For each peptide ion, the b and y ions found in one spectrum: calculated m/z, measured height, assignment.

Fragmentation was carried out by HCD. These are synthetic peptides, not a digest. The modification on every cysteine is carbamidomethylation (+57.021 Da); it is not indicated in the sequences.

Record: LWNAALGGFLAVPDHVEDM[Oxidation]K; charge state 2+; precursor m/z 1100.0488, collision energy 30
147.113  10 [y1]
294.148  200 [y2]
300.171  190 [b2]
409.175  50 [y3]
414.214  180 [b3]
485.251  190 [b4]
538.218  100 [y4]
556.288  270 [b5]
637.286  50 [y5]
669.372  140 [b6]
726.393  50 [b7]
765.867  20 [y14(2+)]
774.345  190 [y6]
783.415  60 [b8]
822.409  10 [y15(2+)]
857.927  10 [y16(2+)]
889.372  30 [y7]
893.446  20 [y17(2+)]
930.483  100 [b9]
950.467  70 [y18(2+)]
986.425  1000 [y8]
1043.567  80 [b10]
1085.493  210 [y9]
1114.604  70 [b11]
1156.530  230 [y10]
1213.673  80 [b12]
1269.614  170 [y11]
1416.683  50 [y12]
1473.704  100 [y13]
1530.726  330 [y14]
1643.810  110 [y15]
1714.847  50 [y16]

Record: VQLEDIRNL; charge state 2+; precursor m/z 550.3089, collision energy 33
132.102  20 [y1]
228.134  410 [b2]
341.218  40 [b3]
402.246  90 [y3]
500.775  20 [y8(2+)]
515.330  450 [y4]
630.357  190 [y5]
759.400  380 [y6]
854.473  10 [b7]
872.484  1000 [y7]
1000.542  60 [y8]

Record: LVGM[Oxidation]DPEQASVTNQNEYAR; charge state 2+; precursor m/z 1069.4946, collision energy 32
175.119  180 [y1]
213.160  160 [b2]
246.156  150 [y2]
270.181  250 [b3]
409.219  270 [y3]
417.217  130 [b4]
532.244  300 [b5]
538.262  120 [y4]
652.305  250 [y5]
690.829  20 [y12(2+)]
758.339  60 [b7]
780.363  210 [y6]
803.876  210 [y14(2+)]
861.390  20 [y15(2+)]
886.398  80 [b8]
894.406  380 [y7]
957.435  70 [b9]
963.418  30 [y17(2+)]
995.454  850 [y8]
1044.467  20 [b10]
1094.522  340 [y9]
1181.555  1000 [y10]
1252.592  680 [y11]
1380.650  280 [y12]
1509.693  90 [y13]
1606.746  640 [y14]
1721.773  90 [y15]
1925.829  10 [y17]

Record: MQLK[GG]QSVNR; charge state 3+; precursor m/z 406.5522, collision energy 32
175.119  210 [y1]
260.106  510 [b2]
289.162  340 [y2]
308.168  40 [b4(2+)]
373.190  140 [b3]
388.230  340 [y3]
423.233  90 [y6(2+)]
475.262  1000 [y4]
479.775  30 [y7(2+)]
603.321  720 [y5]
615.328  20 [b4]
845.459  100 [y6]

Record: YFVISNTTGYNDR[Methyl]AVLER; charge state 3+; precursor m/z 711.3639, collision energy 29
175.119  50 [y1]
311.139  560 [b2]
379.238  30 [y6(2+)]
410.207  220 [b3]
603.815  40 [y10(2+)]
654.339  100 [y11(2+)]
704.863  130 [y12(2+)]
757.468  30 [y6]
761.884  210 [y13(2+)]
805.400  1000 [y14(2+)]
861.942  820 [y15(2+)]
911.476  760 [y16(2+)]
985.010  60 [y17(2+)]